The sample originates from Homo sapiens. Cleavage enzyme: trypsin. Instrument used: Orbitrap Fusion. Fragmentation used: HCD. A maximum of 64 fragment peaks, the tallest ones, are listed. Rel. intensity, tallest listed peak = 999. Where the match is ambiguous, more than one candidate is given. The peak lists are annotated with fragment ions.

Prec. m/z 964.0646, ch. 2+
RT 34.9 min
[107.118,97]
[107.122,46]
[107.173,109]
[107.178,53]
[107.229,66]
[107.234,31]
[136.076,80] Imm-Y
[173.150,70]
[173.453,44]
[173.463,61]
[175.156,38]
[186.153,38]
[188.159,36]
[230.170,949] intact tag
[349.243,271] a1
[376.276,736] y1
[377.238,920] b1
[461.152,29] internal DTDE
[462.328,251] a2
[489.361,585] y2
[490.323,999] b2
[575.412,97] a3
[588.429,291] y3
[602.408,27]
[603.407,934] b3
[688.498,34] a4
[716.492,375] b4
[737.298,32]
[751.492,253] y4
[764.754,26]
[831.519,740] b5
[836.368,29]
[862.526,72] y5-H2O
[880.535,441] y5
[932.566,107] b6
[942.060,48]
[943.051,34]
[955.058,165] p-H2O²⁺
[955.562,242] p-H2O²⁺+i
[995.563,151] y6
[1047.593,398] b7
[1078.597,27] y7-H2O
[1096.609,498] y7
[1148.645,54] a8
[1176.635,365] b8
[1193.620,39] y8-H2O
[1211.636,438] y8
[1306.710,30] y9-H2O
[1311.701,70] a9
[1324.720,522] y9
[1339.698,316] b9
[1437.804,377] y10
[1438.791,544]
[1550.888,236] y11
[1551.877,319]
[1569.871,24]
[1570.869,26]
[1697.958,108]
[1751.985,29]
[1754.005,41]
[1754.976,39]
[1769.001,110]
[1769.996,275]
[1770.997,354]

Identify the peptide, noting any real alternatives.
(+229.16)-FIILDTDEYVLK(+229.16) [99%]